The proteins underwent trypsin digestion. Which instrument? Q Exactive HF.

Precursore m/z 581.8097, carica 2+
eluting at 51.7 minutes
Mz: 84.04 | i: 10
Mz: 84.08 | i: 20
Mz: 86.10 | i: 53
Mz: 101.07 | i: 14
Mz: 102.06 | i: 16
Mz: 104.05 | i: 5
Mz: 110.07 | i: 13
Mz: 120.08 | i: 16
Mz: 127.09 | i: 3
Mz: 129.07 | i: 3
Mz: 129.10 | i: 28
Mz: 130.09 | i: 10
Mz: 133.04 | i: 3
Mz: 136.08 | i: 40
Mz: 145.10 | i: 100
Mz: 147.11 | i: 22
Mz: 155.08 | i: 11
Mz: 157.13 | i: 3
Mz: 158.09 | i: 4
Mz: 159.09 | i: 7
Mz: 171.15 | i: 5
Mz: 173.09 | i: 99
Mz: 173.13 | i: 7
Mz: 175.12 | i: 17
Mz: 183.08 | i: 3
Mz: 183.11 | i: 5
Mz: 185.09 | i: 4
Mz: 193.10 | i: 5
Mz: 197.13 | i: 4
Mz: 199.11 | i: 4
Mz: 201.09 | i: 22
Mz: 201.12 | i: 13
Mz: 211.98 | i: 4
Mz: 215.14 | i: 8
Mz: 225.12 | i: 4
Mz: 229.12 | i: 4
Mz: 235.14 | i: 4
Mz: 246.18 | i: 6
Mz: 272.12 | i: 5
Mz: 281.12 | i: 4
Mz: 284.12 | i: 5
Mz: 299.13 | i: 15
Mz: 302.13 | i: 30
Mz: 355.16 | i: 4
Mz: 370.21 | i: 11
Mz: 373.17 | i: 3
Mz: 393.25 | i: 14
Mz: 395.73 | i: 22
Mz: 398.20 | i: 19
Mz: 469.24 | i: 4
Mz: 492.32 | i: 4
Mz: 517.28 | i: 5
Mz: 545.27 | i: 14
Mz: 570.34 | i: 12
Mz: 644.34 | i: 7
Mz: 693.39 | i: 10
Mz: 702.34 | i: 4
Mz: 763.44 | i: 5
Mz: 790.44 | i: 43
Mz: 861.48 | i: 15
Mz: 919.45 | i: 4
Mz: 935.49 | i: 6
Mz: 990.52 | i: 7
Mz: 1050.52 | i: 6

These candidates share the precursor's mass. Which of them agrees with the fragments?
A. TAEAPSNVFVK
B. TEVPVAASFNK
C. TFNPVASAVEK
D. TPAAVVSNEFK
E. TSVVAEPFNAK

A (TAEAPSNVFVK). Matched b and y ions per candidate: 12 for A, 1 for B, 1 for C, 2 for D and 1 for E.

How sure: confident, 99%
Annotated peaks: imm. E-H2O = 84.04, imm. K-NH3 = 84.08, imm. E = 102.06, imm. F = 120.08, y1-H2O = 129.10, y1-NH3 = 130.09, a2 = 145.10, y1 = 147.11, b2-H2O = 155.08, b2 = 173.09, internal AE-H2O = 183.08, internal PS = 185.09, internal AE = 201.09, y2 = 246.18, internal AEA = 272.12, internal PSN-H2O = 281.12, b3-H2O = 284.12, internal PSN = 299.13, b3 = 302.13, b4-H2O = 355.16, b4 = 373.17, y3 = 393.25, y7++ = 395.73, internal PSNV = 398.20, y4 = 492.32, internal PSNVF = 545.27, internal PSNVFV = 644.34, y6 = 693.39, y7 = 790.44, y8 = 861.48, y9 = 990.52